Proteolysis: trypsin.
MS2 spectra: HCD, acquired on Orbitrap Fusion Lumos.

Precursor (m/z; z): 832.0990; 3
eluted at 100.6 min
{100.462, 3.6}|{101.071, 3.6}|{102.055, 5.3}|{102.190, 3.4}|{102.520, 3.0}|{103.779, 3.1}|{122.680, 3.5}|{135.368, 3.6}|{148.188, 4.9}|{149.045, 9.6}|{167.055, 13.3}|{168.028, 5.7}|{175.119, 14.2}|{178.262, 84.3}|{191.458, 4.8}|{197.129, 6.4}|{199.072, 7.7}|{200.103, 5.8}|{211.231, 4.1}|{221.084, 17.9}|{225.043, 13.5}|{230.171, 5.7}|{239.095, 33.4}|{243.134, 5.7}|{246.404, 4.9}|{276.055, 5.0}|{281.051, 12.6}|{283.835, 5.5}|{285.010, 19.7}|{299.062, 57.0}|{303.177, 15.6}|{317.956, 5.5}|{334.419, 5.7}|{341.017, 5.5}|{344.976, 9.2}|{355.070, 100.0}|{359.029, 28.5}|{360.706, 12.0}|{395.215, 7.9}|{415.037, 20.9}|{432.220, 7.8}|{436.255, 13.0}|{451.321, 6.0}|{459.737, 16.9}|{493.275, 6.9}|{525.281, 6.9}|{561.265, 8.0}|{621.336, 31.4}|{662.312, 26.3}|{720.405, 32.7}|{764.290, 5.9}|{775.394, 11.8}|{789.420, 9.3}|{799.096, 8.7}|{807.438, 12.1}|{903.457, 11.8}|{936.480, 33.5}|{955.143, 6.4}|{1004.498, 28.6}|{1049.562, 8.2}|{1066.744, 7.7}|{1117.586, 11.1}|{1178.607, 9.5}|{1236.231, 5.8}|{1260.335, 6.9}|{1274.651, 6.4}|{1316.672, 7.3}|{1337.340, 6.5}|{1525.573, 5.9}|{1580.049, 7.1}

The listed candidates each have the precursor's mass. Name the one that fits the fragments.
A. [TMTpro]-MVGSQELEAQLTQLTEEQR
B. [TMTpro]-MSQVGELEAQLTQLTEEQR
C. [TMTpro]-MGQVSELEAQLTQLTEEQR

It's C: [TMTpro]-MGQVSELEAQLTQLTEEQR.

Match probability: 99%
Identified fragments: 101.071 imm. Q | 102.055 imm. E | 175.119 y1 | 303.177 y2 | 432.220 y3 | 436.255 b1 | 493.275 b2 | 561.265 y4 | 621.336 b3 | 662.312 y5 | 720.405 b4 | 775.394 y6 | 789.420 b5-H2O | 807.438 b5 | 903.457 y7 | 936.480 b6 | 1004.498 y8 | 1049.562 b7 | 1117.586 y9 | 1178.607 b8 | 1316.672 y11